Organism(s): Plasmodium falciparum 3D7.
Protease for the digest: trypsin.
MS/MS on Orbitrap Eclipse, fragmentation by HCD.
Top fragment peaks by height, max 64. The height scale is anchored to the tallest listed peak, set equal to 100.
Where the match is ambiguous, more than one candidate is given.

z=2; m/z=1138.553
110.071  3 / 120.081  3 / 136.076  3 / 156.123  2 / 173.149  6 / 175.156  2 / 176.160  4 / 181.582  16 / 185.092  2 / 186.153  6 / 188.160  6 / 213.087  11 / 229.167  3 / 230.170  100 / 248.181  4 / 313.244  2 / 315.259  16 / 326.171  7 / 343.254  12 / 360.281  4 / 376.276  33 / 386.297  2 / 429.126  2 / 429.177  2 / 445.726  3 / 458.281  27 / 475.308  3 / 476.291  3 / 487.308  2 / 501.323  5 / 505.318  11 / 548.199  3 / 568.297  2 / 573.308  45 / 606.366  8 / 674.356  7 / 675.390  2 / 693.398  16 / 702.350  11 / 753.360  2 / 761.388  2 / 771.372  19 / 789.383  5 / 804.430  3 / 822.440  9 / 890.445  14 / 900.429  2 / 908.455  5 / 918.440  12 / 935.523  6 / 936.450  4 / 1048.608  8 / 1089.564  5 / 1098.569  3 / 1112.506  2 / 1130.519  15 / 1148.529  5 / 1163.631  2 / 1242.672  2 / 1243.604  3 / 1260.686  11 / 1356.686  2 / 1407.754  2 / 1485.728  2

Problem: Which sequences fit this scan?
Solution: [TMT6plex]-IDDES[Phospho]FPDLLESTEK[TMT6plex]
Chance of being right: 0.99

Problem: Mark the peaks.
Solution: [(230.170, "whole tag"), (573.308, "b3"), (376.276, "y1"), (458.281, "b2"), (771.372, "b5-98"), (693.398, "y4"), (315.259, "a1"), (1130.519, "b8-98"), (918.440, "b6-98"), (343.254, "b1"), (1260.686, "y9"), (702.350, "b4"), (213.087, "internal-PD"), (505.318, "y2"), (822.440, "y5"), (606.366, "y3"), (1048.608, "y7"), (326.171, "internal-PDL"), (674.356, "a4"), (935.523, "y6"), (1089.564, "precursor-98^2+"), (804.430, "y5-18"), (120.081, "imm F"), (1243.604, "b9-98"), (1485.728, "b11-98"), (1242.672, "y9-18"), (1356.686, "b10-98"), (487.308, "y2-18"), (185.092, "internal-PD-28"), (1407.754, "y10"), (568.297, "internal-PDLLE"), (1163.631, "y8"), (675.390, "y4-18")]

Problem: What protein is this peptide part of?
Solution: Uncharacterized protein MAL13P1.336 (MAL13P1.336, Q8ID39), residues 104 to 118.

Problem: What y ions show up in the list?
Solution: y1, y2, y3, y4, y5, y6, y7, y8, y9 and y10.

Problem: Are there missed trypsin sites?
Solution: No, none.

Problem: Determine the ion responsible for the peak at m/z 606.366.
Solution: The peak at m/z 606.366 belongs to y3, i.e. the last 3 residues (TEK), charge 1+.